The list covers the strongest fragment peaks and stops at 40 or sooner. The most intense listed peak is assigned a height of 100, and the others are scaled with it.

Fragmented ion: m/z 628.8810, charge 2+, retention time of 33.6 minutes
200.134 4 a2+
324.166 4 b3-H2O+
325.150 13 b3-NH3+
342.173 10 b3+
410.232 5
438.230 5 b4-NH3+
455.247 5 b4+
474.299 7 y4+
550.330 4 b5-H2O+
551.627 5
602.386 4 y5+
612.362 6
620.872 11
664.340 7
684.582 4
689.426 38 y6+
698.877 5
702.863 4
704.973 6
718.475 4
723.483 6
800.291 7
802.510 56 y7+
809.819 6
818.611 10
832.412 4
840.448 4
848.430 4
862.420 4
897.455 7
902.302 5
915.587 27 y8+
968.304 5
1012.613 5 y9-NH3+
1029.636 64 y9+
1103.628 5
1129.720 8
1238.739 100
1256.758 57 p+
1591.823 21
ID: QVNILSKIVSR, probability 0.99
Chemical formula: C55H101N17O16; Mass error: -11.0 ppm; Matched intensity: 55%; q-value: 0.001; Source protein: Nuclear pore complex protein Nup107 (NUP107, P57740); Location: 184-194

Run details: Organism: Homo sapiens. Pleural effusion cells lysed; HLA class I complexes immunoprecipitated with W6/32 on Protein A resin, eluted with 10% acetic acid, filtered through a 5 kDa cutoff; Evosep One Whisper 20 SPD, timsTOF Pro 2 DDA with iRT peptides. Peptides analyzed as is, no protease digest. Instrument of acquisition: Bruker Daltonics timsTOF series.